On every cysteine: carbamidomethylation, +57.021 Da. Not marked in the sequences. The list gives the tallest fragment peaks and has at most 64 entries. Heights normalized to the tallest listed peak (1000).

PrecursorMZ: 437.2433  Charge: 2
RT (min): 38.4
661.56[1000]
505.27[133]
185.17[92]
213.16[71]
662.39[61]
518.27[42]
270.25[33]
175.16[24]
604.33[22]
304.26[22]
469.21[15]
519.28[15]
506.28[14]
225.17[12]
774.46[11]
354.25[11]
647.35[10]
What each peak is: {"175.16": "y1", "505.27": "y4", "604.33": "y5", "661.56": "y6", "213.16": "b2", "270.25": "b3", "185.17": "a2", "506.28": "y4 isotope", "662.39": "y6 isotope"}
Rank 1: VIGVQSDR
Estimated probability: 99%
Elemental formula: C36H64N12O13
Theoretical neutral mass: 872.4716 Da
Mass error: +0.5 ppm
Backbone bonds with an ion: 4 of 7
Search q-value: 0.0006
Residues whose order the peaks leave open: V1-I2, Q5-D7

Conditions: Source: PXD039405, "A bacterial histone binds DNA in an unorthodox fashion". Conditions of this sample: organism: Bdellovibrio bacteriovorus; material: cells; extract: sucrose gradient top fraction (soluble cytosolic proteins); method: LTQ Orbitrap Velos, CID, 120 min stepped gradient. Proteolysis: trypsin. These are CID spectra. Low-resolution MS/MS; allow 0.5 m/z on fragment masses.